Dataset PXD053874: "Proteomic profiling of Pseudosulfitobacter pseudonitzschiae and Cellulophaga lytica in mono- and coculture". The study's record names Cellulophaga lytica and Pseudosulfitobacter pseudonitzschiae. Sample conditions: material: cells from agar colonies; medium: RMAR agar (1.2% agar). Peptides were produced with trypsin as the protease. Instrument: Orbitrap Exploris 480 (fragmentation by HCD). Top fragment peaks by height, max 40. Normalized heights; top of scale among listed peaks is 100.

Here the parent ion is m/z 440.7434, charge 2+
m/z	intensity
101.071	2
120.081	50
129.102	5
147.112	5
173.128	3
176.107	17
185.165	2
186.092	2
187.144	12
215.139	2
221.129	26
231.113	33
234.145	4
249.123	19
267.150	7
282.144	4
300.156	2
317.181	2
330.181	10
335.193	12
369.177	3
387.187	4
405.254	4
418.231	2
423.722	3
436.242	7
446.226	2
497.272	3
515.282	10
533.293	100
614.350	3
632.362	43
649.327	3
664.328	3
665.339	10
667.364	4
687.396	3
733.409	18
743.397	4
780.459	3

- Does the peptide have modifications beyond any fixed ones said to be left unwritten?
  None to report.

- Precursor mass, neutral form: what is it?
  It comes to 879.472 Da, via (m/z − 1.00728) × 2.

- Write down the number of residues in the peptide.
  Number of residues: 8.

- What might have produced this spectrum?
  FTVPTTSK
Probability correct: 99%

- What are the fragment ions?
    533.293 y(5)
  120.081 imm(F)
  632.362 y(6)
  231.113 b(2)-H2O
  221.129 a(2)
  249.123 b(2)
  733.409 y(7)
  335.193 y(3)
  515.282 y(5)-H2O
  330.181 b(3)-H2O
  267.150 y(5) 2+
  436.242 y(4)
  129.102 y(1)-H2O
  147.112 y(1)
  234.145 y(2)
  282.144 int. PTT-H2O
  387.187 int. PTTS
  614.350 y(6)-H2O
  300.156 int. PTT
  418.231 y(4)-H2O
  317.181 y(3)-H2O

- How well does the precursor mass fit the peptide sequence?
  The expected m/z is 440.7424, making the error +2.3 ppm.

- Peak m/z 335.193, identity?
  m/z: 335.193 | Ion: y(3) | Description: the last 3 residues (TSK), charge 1+